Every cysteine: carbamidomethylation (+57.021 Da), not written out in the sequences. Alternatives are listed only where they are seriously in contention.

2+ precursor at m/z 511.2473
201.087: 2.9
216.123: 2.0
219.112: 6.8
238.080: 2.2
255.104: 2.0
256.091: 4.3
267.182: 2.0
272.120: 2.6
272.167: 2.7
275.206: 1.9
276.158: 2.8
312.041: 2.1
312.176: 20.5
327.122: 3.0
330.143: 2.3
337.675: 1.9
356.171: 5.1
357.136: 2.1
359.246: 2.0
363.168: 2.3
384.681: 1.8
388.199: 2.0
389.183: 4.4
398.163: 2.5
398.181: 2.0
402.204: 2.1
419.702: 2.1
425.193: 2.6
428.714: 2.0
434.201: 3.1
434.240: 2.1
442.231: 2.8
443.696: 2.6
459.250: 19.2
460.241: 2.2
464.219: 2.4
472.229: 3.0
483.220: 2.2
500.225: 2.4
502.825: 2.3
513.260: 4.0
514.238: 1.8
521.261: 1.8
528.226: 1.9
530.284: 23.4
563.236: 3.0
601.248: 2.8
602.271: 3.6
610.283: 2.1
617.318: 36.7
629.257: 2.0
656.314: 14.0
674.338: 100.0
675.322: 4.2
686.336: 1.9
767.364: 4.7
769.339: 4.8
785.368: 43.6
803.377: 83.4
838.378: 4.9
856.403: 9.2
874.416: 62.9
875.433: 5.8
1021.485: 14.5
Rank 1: FAEGSAFHR
Reliability: 99%
Bond coverage: 7 of 8 | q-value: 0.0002 | Measured neutral mass: 1020.480 Da | Order not shown by the fragments: H8-R9
Fragment annotation: {"201.087": "AE internal", "219.112": "b_2+", "312.176": "y_2+", "330.143": "b_3-H2O+", "337.675": "y_6++", "356.171": "AFH internal", "363.168": "GSAF internal", "428.714": "y_8-H2O++", "459.250": "y_3+", "513.260": "y_4-NH3+", "530.284": "y_4+", "563.236": "b_6+", "617.318": "y_5+", "656.314": "y_6-H2O+", "674.338": "y_6+", "785.368": "y_7-H2O+", "803.377": "y_7+", "856.403": "y_8-H2O+", "874.416": "y_8+", "1021.485": "p+"}

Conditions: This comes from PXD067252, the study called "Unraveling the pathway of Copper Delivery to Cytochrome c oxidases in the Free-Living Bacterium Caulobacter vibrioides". The sample material stems from Caulobacter vibrioides NA1000. Conditions of this sample: strain: NA1000; material: whole cells. The proteins were cleaved with trypsin. Instrument | timsTOF Pro.